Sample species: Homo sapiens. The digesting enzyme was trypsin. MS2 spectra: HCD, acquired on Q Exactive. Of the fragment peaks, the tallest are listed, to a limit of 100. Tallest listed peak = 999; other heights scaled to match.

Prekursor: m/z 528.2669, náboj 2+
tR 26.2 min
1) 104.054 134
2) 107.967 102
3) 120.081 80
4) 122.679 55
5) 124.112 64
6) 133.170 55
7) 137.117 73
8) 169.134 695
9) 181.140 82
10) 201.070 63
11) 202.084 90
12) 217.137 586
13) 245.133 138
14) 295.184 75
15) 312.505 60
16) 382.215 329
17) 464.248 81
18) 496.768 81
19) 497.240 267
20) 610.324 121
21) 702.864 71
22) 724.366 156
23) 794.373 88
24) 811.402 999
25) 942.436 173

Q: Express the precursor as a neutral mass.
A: 1054.519 Da [(m/z − 1.00728) × 2].

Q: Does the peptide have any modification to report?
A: Yes, the peptide has a heavy SILAC label on R9.

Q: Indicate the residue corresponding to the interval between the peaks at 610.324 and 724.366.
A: Gap 114.042: asparagine (N), residue mass 114.043.

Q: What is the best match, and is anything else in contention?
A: LMSNLDSNR[+6.0201] (confident, 99%)

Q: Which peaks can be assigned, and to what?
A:
ion	m/z
y1 +R[+6.0201]	181.140
y2 +N	295.184
y3 +S	382.215
y4 +D	497.240
y5 +L	610.324
y6 +N	724.366
y7 +S	811.402
y8 +M	942.436
b2 +LM	245.133
y7-17	794.373
a2	217.137
SN internal	202.084
imm M	104.054

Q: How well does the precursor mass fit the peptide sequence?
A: Error in ppm: +1.9 (calculated m/z 528.2659).

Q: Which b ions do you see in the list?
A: b2.

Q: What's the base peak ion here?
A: The ion at m/z 811.402 is y7, corresponding to the last 7 residues (SNLDSNR), charge 1+.

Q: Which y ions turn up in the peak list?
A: y1, y2, y3, y4, y5, y6, y7 and y8.